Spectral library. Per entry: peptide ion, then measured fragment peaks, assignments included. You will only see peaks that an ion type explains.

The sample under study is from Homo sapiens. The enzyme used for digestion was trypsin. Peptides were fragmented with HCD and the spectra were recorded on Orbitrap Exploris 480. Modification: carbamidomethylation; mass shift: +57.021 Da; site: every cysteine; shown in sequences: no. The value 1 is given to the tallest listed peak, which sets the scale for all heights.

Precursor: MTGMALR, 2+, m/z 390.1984
86.097 , 0.52 [imm(L/I)]
104.053 , 1.00 [imm(M)]
112.087 , 0.04 [imm(R-NH3)]
158.092 , 0.08 [y1-NH3+]
175.119 , 0.43 [y1+]
205.101 , 0.27 [a2+]
215.085 , 0.03 [b2-H2O+]
233.096 , 0.10 [b2+]
260.107 , 0.04 [internal GMA]
271.176 , 0.08 [y2-NH3+]
272.108 , 0.03 [b3-H2O+]
288.204 , 0.35 [y2+]
342.212 , 0.04 [y3-NH3+]
359.241 , 0.11 [y3+]
490.284 , 0.05 [y4+]
547.303 , 0.45 [y5+]
648.349 , 0.22 [y6+]
Reliability: confident

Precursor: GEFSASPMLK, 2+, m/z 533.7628
120.081 , 1.00 [imm(F)]
129.102 , 0.05 [y1-H2O+]
130.086 , 0.04 [y1-NH3+]
147.113 , 0.08 [y1+]
159.077 , 0.30 [a2+]
187.071 , 0.25 [b2+]
207.113 , 0.11 [internal FS-CO]
217.098 , 0.03 [internal FS-H2O]
229.100 , 0.04 [internal PM]
235.108 , 0.10 [internal FS]
260.197 , 0.07 [y2+]
306.145 , 0.04 [a3+]
316.131 , 0.03 [b3-H2O+]
334.140 , 0.03 [b3+]
342.185 , 0.03 [internal PML]
403.161 , 0.03 [b4-H2O+]
474.201 , 0.03 [b5-H2O+]
488.291 , 0.21 [y4+]
496.253 , 0.02 [y9-H2O++]
557.306 , 0.01 [y5-H2O+]
575.323 , 0.13 [y5+]
628.346 , 0.01 [y6-H2O+]
646.361 , 0.21 [y6+]
715.383 , 0.03 [y7-H2O+]
733.392 , 0.39 [y7+]
862.451 , 0.02 [y8-H2O+]
880.461 , 0.19 [y8+]
Reliability: fairly confident

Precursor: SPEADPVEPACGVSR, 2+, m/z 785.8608
157.097 , 0.12 [a2+]
169.135 , 0.03 [internal PV-CO]
175.119 , 0.08 [y1+]
185.092 , 0.17 [b2+]
197.130 , 0.03 [internal PV]
201.089 , 0.02 [internal EA]
227.103 , 0.05 [internal PE]
262.152 , 0.04 [y2+]
296.124 , 0.04 [b3-H2O+]
298.143 , 0.05 [internal PEA]
314.135 , 0.21 [b3+]
326.172 , 0.04 [internal PVE]
357.180 , 0.02 [a4+]
367.162 , 0.03 [b4-H2O+]
385.172 , 0.09 [b4+]
413.165 , 0.11 [internal PEAD]
418.242 , 0.02 [y4+]
482.190 , 0.04 [b5-H2O+]
500.200 , 0.40 [b5+]
536.269 , 0.07 [y10++]
578.276 , 0.02 [y5+]
696.323 , 0.04 [b7+]
729.337 , 0.02 [y7-NH3+]
746.363 , 0.41 [y7+]
776.862 , 0.06 [prec-H2O++]
777.346 , 0.04 [prec-NH3++]
825.370 , 0.06 [b8+]
875.405 , 0.17 [y8+]
974.475 , 0.07 [y9+]
1071.527 , 1.00 [y10+]
1186.553 , 0.23 [y11+]
1257.590 , 0.11 [y12+]
Reliability: confident

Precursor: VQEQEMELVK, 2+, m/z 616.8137
129.102 , 0.06 [y1-H2O+]
130.086 , 0.08 [y1-NH3+]
147.113 , 0.23 [y1+]
200.139 , 0.06 [a2+]
211.108 , 0.30 [b2-NH3+]
228.135 , 0.63 [b2+]
230.115 , 0.03 [internal QE-CO]
240.099 , 0.07 [internal QE-H2O]
246.182 , 0.13 [y2+]
258.109 , 0.15 [internal QE]
261.091 , 0.03 [internal EM]
340.154 , 0.02 [b3-NH3+]
357.178 , 0.09 [b3+]
359.265 , 0.12 [y3+]
369.142 , 0.09 [internal EQE-H2O]
372.124 , 0.03 [internal EME-H2O]
374.178 , 0.03 [internal MEL]
387.152 , 0.03 [internal EQE]
389.149 , 0.02 [internal QEM]
390.132 , 0.04 [internal EME]
429.721 , 0.02 [y7-H2O++]
470.298 , 0.01 [y4-H2O+]
488.308 , 0.12 [y4+]
503.218 , 0.01 [internal EMEL]
518.194 , 0.04 [internal EQEM]
558.274 , 0.15 [y9-H2O++]
567.279 , 0.02 [y9++]
619.350 , 0.18 [y5+]
748.392 , 0.23 [y6+]
858.436 , 0.03 [y7-H2O+]
859.423 , 0.16 [y7-NH3+]
876.451 , 0.23 [y7+]
987.481 , 0.18 [y8-H2O+]
1005.493 , 1.00 [y8+]
1115.551 , 0.01 [y9-H2O+]
1116.527 , 0.21 [y9-NH3+]
1133.554 , 0.08 [y9+]
Reliability: confident

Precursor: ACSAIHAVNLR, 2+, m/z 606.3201
133.043 , 0.02 [imm(C(cam))]
141.066 , 0.02 [internal SA-H2O]
158.093 , 0.02 [y1-NH3+]
159.077 , 0.04 [internal SA]
175.119 , 0.21 [y1+]
204.081 , 0.10 [a2+]
209.105 , 0.03 [internal HA]
232.076 , 0.24 [b2+]
251.151 , 0.03 [internal IH]
288.204 , 0.03 [y2+]
301.097 , 0.14 [b3-H2O+]
319.108 , 0.16 [b3+]
355.209 , 0.26 [y6++]
362.147 , 0.02 [a4+]
372.134 , 0.26 [b4-H2O+]
390.145 , 0.18 [b4+]
402.247 , 0.08 [y3+]
411.752 , 0.07 [y7++]
447.271 , 0.06 [y8++]
475.233 , 0.06 [a5+]
481.780 , 0.03 [y9-H2O++]
490.786 , 0.16 [y9++]
501.315 , 0.16 [y4+]
503.229 , 0.05 [b5+]
570.802 , 0.17 [y10++]
572.353 , 0.47 [y5+]
597.316 , 0.06 [prec-H2O++]
597.807 , 0.06 [prec-NH3++]
612.293 , 0.05 [a6+]
640.289 , 0.10 [b6+]
683.329 , 0.02 [a7+]
692.387 , 0.04 [y6-NH3+]
709.412 , 1.00 [y6+]
711.319 , 0.07 [b7+]
810.395 , 0.05 [b8+]
822.496 , 0.32 [y7+]
893.532 , 0.18 [y8+]
924.435 , 0.03 [b9+]
962.558 , 0.02 [y9-H2O+]
963.545 , 0.03 [y9-NH3+]
980.566 , 0.48 [y9+]
1037.528 , 0.02 [b10+]
Reliability: confident